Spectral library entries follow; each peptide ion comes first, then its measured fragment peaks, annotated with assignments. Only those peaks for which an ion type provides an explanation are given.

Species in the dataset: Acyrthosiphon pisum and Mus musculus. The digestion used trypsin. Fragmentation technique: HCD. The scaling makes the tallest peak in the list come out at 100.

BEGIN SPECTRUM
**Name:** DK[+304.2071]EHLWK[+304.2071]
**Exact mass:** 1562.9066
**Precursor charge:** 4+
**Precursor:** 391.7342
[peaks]
[110.071,62] immonium H
[159.092,51] immonium W
[223.155,6] int HL-28
[239.114,3] int EH-28
[249.098,30] int EH-18
[251.150,7] int HL
[267.109,36] int EH
[305.215,100] tag ion
[310.690,5] y2-17^2+
[362.183,6] int EHL-18
[380.193,18] int EHL
[398.717,2] b4-18^2+
[407.723,15] b4^2+
[444.275,4] y4^2+
[451.320,81] y1
[464.266,3] b5^2+
[499.791,2] y5-18^2+
[508.796,2] y5^2+
[544.341,2] int K[+304.2071]E-18
[548.336,13] b2
[562.352,7] int K[+304.2071]E
[637.399,48] y2
[649.384,3] a3
[659.368,2] b3-18
[677.379,25] b3
[750.483,22] y3
END SPECTRUM
Chance of being right: 0.99

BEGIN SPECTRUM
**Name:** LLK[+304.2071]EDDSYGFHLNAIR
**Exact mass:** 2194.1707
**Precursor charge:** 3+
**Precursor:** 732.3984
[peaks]
[110.071,100] immonium H
[120.081,30] immonium F
[136.076,70] immonium Y
[175.119,91] y1
[199.181,63] a2
[227.175,16] b2
[305.215,49] tag ion
[362.217,29] y6^2+
[473.283,59] y4
[586.367,76] y5
[659.479,16] b3
[677.380,21] int K[+304.2071]ED
[723.426,66] y6
[792.406,23] int K[+304.2071]EDD
[870.495,24] y7
[927.517,83] y8
[1090.581,23] y9
[1177.613,25] y10
[1292.639,16] y11
END SPECTRUM
Chance of being right: 0.99

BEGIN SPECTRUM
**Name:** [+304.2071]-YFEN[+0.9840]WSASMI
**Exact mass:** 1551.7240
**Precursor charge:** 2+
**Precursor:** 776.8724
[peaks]
[120.081,59] immonium F
[136.076,40] immonium Y
[159.092,57] immonium W
[228.098,18] int SAS-18
[246.108,7] int SAS
[263.141,24] y2
[305.215,23] tag ion
[440.284,9] a1
[468.278,35] b1
[615.347,38] b2
[716.394,12] a3
[744.389,71] b3
[859.416,100] b4
[1017.502,10] a5
[1045.496,25] b5
[1114.517,11] b6-18
[1132.528,10] b6
[1272.585,10] b8-18
END SPECTRUM
Chance of being right: 0.99

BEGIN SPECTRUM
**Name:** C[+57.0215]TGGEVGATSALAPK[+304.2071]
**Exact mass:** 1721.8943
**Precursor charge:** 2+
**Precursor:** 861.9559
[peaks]
[234.091,4] a2
[244.093,6] int GGE
[262.086,6] b2
[305.215,8] tag ion
[345.141,6] int TGGE
[451.320,20] y1
[505.172,10] b5
[548.373,100] y2
[619.410,23] y3
[732.495,10] y4
[803.529,6] y5
[890.564,6] y6
[991.610,4] y7
[1119.671,4] y9
END SPECTRUM
Chance of being right: 0.99